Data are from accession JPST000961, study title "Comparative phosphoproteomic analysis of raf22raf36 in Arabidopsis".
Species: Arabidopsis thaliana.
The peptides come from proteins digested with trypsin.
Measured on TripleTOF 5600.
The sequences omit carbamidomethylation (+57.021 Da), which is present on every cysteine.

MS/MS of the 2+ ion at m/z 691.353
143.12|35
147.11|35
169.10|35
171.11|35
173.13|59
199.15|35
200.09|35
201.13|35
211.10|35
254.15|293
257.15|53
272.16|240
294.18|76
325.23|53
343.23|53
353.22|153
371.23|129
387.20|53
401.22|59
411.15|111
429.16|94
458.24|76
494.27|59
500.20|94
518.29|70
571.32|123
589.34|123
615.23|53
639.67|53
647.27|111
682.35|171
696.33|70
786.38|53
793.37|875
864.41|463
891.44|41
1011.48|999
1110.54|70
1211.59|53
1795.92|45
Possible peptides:
1. GLTVFAPSDEAFK - 99%
PTMs: none; Intensity explained: 81%; Cleavages seen: 7 of 12; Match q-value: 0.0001; Residues the ladder does not order: G1-L2, S8-A11, F12-K13
Marked peaks:
143.12|35 (a2)
147.11|35 (?)
169.10|35 (int. AP)
171.11|35 (?)
173.13|59 (?)
199.15|35 (?)
200.09|35 (?)
201.13|35 (?)
211.10|35 (?)
254.15|293 (b3-18)
257.15|53 (?)
272.16|240 (b3)
294.18|76 (y2)
325.23|53 (?)
343.23|53 (?)
353.22|153 (b4-18)
371.23|129 (b4)
387.20|53 (?)
401.22|59 (?)
411.15|111 (?)
429.16|94 (int. PSDE)
458.24|76 (?)
494.27|59 (?)
500.20|94 (int. PSDEA)
518.29|70 (b5)
571.32|123 (b6-18)
589.34|123 (b6)
615.23|53 (?)
639.67|53 (?)
647.27|111 (int. PSDEAF)
682.35|171 (prec-18^2+)
696.33|70 (y6)
786.38|53 (?)
793.37|875 (y7)
864.41|463 (y8)
891.44|41 (?)
1011.48|999 (y9)
1110.54|70 (y10)
1211.59|53 (y11)
1795.92|45 (?)